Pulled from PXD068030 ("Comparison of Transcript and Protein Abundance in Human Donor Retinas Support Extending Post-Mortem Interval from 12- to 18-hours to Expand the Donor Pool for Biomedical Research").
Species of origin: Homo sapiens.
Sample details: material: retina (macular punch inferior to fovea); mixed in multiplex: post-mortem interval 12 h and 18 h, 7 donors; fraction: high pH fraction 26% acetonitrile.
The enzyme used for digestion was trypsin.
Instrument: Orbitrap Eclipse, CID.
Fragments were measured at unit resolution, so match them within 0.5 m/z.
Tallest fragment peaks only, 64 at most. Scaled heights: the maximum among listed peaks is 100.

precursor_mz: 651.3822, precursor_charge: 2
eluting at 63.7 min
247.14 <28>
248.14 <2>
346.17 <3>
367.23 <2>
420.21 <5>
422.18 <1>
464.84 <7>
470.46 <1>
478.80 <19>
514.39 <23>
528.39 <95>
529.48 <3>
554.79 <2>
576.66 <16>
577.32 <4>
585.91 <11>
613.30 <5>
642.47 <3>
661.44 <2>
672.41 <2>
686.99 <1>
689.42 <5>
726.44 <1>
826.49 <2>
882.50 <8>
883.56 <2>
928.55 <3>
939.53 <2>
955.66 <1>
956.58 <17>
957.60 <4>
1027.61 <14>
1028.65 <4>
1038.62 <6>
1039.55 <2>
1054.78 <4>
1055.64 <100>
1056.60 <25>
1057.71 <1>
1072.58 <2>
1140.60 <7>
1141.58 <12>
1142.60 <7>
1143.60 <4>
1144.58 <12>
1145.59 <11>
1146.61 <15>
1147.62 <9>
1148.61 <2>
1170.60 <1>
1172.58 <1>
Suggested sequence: [TMTpro]-DRIPGIVPM
Probability correct: 99%
Close rivals: none
Modifications: a TMTpro tag on the N-terminus; Calculated monoisotopic mass: 1300.7498 Da; Precursor mass error: +0.0 ppm; Source protein: Retinol-binding protein 3 (RBP3, P10745); Residues: 1009-1017; Taxon: Homo sapiens; Cleavage: one end was not made by the enzyme; Residues the ladder does not order: R2-I3, P4-I6, P8-M9
Identified fragments: y2 at 247.14, y3 at 346.17, y6 at 613.30, y8 at 882.50, b1 at 420.21, b3 at 689.42, b6 at 956.58, b6++ at 478.80, b7 at 1055.64, b7++ at 528.39, b3-NH3 at 672.41, b5-NH3 at 826.49, b6-NH3 at 939.53, b7-NH3 at 1038.62, a3 at 661.44, a6 at 928.55, a7 at 1027.61, precursor-H2O++ at 642.47, y8 isotope at 883.56, b6 isotope at 957.60, b7-NH3 isotope at 1039.55, b7 isotope at 1056.60